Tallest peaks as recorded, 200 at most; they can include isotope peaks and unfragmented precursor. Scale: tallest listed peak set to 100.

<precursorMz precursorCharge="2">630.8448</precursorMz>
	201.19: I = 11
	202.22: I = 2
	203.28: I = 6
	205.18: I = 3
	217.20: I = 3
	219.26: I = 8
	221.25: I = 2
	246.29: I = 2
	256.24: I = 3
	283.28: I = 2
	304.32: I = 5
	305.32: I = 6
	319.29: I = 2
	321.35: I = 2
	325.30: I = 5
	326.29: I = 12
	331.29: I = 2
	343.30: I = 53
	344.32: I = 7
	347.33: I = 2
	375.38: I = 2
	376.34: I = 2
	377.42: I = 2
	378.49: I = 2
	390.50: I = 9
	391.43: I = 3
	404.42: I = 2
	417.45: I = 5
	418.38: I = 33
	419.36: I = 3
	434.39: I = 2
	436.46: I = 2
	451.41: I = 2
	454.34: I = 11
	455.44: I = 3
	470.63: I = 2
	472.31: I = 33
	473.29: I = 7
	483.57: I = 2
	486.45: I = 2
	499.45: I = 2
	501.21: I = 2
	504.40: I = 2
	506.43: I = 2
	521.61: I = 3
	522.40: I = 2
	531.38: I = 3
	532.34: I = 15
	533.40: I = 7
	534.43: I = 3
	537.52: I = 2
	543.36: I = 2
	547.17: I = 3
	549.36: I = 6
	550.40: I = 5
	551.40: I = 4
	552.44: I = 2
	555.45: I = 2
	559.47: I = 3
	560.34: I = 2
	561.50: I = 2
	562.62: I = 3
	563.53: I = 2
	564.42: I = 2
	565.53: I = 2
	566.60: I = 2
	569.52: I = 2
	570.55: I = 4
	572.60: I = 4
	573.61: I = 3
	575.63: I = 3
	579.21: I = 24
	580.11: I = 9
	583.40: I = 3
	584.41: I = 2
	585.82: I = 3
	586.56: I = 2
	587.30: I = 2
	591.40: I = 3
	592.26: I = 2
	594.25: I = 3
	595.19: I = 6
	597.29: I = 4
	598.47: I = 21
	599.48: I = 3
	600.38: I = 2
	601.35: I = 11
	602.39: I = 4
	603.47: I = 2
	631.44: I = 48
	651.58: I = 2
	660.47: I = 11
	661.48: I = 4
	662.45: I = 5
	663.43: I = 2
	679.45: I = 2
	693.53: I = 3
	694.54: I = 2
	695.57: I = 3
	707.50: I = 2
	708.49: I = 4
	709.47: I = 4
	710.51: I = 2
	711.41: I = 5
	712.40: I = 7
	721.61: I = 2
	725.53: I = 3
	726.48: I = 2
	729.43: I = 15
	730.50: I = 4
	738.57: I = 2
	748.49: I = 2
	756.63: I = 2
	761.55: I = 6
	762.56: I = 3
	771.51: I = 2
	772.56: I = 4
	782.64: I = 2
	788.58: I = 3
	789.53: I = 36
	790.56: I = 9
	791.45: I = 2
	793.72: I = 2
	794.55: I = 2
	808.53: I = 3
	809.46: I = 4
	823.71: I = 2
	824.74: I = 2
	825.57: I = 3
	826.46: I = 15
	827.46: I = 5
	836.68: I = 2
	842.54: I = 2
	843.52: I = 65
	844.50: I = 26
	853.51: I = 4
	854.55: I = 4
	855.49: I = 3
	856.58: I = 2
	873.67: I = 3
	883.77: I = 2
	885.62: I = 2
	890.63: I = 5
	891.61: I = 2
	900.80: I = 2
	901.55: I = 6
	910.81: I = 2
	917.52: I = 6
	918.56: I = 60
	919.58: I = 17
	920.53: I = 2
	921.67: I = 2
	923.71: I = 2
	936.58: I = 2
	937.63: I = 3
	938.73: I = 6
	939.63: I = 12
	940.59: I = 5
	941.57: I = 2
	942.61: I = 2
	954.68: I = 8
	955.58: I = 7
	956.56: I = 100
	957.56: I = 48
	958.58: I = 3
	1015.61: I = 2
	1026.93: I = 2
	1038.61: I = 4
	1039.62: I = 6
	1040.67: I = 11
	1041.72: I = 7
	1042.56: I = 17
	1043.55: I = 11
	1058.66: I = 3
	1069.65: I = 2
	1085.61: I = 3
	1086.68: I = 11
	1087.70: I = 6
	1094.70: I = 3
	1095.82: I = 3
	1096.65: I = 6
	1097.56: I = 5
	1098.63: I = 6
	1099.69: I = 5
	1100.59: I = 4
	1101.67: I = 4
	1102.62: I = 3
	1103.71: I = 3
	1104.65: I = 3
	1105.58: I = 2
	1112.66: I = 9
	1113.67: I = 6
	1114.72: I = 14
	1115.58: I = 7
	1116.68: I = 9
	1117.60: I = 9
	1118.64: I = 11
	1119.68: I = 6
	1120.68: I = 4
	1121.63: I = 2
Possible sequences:
  (+304.21)-LNQEEPAR | secure, 99%
Molecular formula: C46[13C]7H89N16[15N]O18
Theoretical neutral mass: 1259.6777 Da
Mass error: -2.1 ppm
Explained intensity: 38%
Bond coverage: 7 of 7
Annotation: 246.29 y2 | 343.30 y3 | 472.31 y4 | 601.35 y5 | 729.43 y6 | 843.52 y7 | 418.38 b1 | 532.34 b2 | 660.47 b3 | 789.53 b4 | 918.56 b5 | 1086.68 b7 | 325.30 y3-H2O | 326.29 y3-NH3 | 454.34 y4-H2O | 583.40 y5-H2O | 711.41 y6-H2O | 826.46 y7-NH3 | 771.51 b4-H2O | 901.55 b5-NH3 | 390.50 a1 | 504.40 a2 | 419.36 b1 iso1 | 455.44 y4-H2O iso1 | 473.29 y4 iso1 | 533.40 b2 iso1 | 602.39 y5 iso1 | 661.48 b3 iso1 | 730.50 y6 iso1 | 790.56 b4 iso1 | 827.46 y7-NH3 iso1 | 844.50 y7 iso1 | 919.58 b5 iso1 | 1087.70 b7 iso1

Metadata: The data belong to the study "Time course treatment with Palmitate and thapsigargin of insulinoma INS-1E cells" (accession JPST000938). Origin (species): Rattus rattus. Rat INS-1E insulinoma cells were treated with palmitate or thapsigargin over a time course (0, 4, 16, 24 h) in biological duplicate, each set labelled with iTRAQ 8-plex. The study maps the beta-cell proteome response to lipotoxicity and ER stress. The sample: material: INS-1E insulinoma cells; strain: INS-1E. Protease used: trypsin. The instrument was LTQ Orbitrap Velos, and the fragmentation method was CID. Fragments were measured at unit resolution, so match them within 0.5 m/z.